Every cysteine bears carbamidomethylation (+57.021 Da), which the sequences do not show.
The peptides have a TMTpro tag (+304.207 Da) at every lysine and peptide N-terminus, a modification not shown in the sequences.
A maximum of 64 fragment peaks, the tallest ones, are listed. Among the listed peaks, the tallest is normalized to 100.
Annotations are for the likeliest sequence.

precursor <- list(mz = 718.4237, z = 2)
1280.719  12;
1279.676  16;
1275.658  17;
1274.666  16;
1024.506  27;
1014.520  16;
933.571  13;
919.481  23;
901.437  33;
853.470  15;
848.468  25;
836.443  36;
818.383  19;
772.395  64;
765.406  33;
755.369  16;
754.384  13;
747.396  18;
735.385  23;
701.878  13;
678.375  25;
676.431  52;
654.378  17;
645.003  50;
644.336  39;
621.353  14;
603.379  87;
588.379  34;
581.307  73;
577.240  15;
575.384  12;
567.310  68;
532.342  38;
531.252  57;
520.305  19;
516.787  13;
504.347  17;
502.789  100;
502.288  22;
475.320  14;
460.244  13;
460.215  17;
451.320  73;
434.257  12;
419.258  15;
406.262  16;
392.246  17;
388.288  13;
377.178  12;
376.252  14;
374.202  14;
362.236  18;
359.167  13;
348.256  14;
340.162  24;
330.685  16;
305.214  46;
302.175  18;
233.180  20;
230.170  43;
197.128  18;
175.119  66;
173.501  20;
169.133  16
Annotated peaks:
- 451.320: y1
- 588.379: y2
- 434.257: b1
- 735.385: b4
- 848.468: b5
- 406.262: a1
- 305.214: tag ion
Proposed peptide: EETAIHK (90%)
Molecular formula: C51[13C]14H108N12[15N]4O19
Monoisotopic mass: 1434.8328 Da
Mass error: +0.1 ppm
Bonds covered: 4 of 6
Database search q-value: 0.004
From protein: Protocadherin 9 (Pcdh9, A0A8I5ZK96)
Location: 321-327
Precursor neutral mass: 1434.833 Da

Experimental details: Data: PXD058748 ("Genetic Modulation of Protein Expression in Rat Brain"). The sample was obtained from Rattus norvegicus. Digestion of the proteins employed trypsin. MS instrument: Orbitrap Fusion | fragmentation: HCD.